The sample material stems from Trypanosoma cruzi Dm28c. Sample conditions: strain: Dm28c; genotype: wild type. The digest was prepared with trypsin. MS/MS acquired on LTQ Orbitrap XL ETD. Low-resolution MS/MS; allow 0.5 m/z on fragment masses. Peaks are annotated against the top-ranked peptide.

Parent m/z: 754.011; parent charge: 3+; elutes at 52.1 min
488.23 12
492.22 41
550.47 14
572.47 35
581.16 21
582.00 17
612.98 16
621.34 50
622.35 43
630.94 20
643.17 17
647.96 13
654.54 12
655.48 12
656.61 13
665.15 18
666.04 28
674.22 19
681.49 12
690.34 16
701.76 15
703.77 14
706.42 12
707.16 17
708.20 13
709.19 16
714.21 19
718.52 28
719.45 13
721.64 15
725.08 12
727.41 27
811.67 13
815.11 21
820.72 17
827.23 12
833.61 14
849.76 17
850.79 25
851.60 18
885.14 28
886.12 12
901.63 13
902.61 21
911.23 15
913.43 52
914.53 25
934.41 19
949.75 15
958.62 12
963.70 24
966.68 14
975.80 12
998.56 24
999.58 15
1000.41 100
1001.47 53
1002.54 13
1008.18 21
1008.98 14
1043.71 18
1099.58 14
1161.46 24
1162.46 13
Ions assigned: {"y4": 492.22, "y5 +E": 621.34, "y7 +YE": 913.43, "y8 +S": 1000.41, "y9 +V": 1099.58, "y9^2": 550.47, "b9": 1161.46, "b9^2": 581.16, "b10^2 +V": 630.94, "b11^2 +S": 674.22, "b14^2 +YEE": 885.14, "b15^2 +F": 958.62, "b16^2 +V": 1008.18, "b17^2 +A": 1043.71, "b9-H2O^2": 572.47, "y7 M+1": 914.53, "y8 M+1": 1001.47, "b9 M+1": 1162.46}
Likeliest peptide: YFDKNNESYVSYEEFVAR (confident)
PTMs: none | Molecular formula: C103H142N24O34 | Intensity explained: 42% | Cleavages seen: 8 of 17 | Source protein: EF-hand domain-containing family member C2 (TCDM_07645, V5DA42) | Protein positions: 592-609 | Organism: Trypanosoma cruzi | Residues the ladder does not order: Y1-Y9, Y12-E13